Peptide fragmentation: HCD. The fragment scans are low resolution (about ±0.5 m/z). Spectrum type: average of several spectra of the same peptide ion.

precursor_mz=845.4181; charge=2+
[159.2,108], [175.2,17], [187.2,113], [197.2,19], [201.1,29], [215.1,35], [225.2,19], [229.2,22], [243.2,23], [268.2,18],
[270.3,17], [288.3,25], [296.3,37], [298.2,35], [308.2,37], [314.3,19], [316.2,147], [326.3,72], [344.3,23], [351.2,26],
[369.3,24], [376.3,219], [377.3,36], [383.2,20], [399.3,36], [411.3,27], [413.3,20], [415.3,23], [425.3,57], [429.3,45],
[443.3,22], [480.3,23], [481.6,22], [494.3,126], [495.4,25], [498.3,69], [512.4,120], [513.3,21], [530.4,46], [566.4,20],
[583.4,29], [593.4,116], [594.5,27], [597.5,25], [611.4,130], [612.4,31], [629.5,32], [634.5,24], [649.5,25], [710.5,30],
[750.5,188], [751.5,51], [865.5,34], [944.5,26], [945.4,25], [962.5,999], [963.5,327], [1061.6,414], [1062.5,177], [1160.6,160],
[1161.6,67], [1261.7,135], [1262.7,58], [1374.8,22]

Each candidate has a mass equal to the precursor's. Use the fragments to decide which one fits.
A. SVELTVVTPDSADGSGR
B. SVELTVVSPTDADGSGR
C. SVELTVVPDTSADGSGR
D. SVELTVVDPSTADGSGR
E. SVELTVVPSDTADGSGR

(C)
b and y ion matches: 14 for A, 13 for B, 16 for C, 14 for D and 14 for E.

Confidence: 0.99
Assignments: 962.5 = y10; 1061.6 = y11; 963.5 = y10 isotope; 376.3 = y4; 750.5 = y8; 1062.5 = y11 isotope; 1160.6 = y12; 316.2 = b3; 1261.7 = y13; 611.4 = b6-H2O; 512.4 = b5-H2O; 187.2 = b2; 159.2 = a2; 1161.6 = y12 isotope; 1262.7 = y13 isotope; 751.5 = y8 isotope; 530.4 = b5; 429.3 = b4; 377.3 = y4 isotope; 298.2 = b3-H2O; 215.1 = y2-NH3; 865.5 = y9; 629.5 = b6; 710.5 = b7-H2O; 411.3 = b4-H2O; 944.5 = y10-H2O; 288.3 = a3; 1374.8 = y14; 175.2 = y1